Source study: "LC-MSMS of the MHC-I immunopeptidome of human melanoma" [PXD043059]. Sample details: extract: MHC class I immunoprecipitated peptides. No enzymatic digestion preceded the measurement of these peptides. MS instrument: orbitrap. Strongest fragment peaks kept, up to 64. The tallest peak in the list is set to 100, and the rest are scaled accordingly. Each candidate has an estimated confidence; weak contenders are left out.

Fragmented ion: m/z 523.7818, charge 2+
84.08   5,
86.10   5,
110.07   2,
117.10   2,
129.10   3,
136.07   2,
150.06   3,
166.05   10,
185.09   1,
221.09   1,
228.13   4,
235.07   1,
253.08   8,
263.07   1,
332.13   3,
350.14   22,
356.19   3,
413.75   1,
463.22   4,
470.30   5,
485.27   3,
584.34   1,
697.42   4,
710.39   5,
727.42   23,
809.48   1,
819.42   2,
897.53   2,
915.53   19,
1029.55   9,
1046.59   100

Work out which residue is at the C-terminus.
Methionine, M.

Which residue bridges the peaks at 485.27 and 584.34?
The interval measures 99.07 and matches valine (V), residue mass 99.07.

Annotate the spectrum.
{"y(1)": 166.05, "y(2)": 253.08, "y(3)": 350.14, "y(4)": 463.22, "y(7)": 819.42, "b(2)": 228.13, "b(4)": 485.27, "b(5)": 584.34, "b(6)": 697.42, "y(2)-18": 235.07, "y(3)-18": 332.13, "internal KEVL": 470.30, "K-17 immonium": 84.08, "L/I immonium": 86.10}

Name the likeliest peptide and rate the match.
VQKEVLPSM[+15.9949]
P(correct): 0.99

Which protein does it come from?
G1/S-specific cyclin-D1 (CCND1, P24385), residues 48 to 56.

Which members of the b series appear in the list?
b2, b4, b5 and b6.

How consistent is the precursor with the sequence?
Taking 523.7812 as the calculated m/z, the error equals +1.2 ppm.

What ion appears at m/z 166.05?
m/z 166.05 represents y(1), namely the last residue (M), charge 1+.